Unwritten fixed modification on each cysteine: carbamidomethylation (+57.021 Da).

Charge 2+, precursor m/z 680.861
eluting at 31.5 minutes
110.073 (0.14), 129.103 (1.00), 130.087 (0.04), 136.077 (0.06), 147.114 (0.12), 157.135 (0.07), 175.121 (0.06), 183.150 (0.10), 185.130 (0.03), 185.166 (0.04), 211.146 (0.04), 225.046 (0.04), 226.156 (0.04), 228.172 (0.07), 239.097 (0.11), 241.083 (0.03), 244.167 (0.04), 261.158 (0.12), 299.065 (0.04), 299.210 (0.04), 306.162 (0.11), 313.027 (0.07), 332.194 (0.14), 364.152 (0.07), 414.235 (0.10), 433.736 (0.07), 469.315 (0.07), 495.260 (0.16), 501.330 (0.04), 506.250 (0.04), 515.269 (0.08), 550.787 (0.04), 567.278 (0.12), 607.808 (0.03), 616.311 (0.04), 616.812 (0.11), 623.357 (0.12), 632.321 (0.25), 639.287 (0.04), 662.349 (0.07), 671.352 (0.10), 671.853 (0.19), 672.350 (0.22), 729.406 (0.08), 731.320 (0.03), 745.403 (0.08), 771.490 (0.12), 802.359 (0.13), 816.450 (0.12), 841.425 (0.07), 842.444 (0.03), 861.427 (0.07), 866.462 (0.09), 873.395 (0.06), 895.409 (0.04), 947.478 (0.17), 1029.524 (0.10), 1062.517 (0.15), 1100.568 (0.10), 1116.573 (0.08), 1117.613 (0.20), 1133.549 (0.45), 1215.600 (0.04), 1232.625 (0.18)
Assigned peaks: 110.073 -> imm H, 129.103 -> y1-H2O+, 130.087 -> y1-NH3+, 136.077 -> imm Y, 147.114 -> y1+, 157.135 -> internal AL-CO, 185.130 -> internal AL, 211.146 -> b2-NH3+, 228.172 -> b2+, 261.158 -> y2+, 299.210 -> b3+, 332.194 -> y3+, 414.235 -> b4+, 433.736 -> b8++, 495.260 -> y4+, 515.269 -> b9++, 550.787 -> b10++, 567.278 -> y10++, 607.808 -> b11++, 616.311 -> b6+, 616.812 -> y11++, 632.321 -> y5+, 671.853 -> prec-H2O++, 672.350 -> prec-NH3++, 729.406 -> b7+, 745.403 -> y6+, 816.450 -> y7+, 866.462 -> b8+, 947.478 -> y8+, 1029.524 -> b9+, 1062.517 -> y9+, 1100.568 -> b10+, 1133.549 -> y10+, 1215.600 -> y11-NH3+, 1232.625 -> y11+
Possible sequences:
  KVADMALHYANK (0.99)
Modified residues: none | Calculated mass: 1359.6969 Da | Share of listed intensity explained: 70% | Neutral mass: 1359.707 Da

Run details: Sample organism: Homo sapiens. Dissociation method: HCD.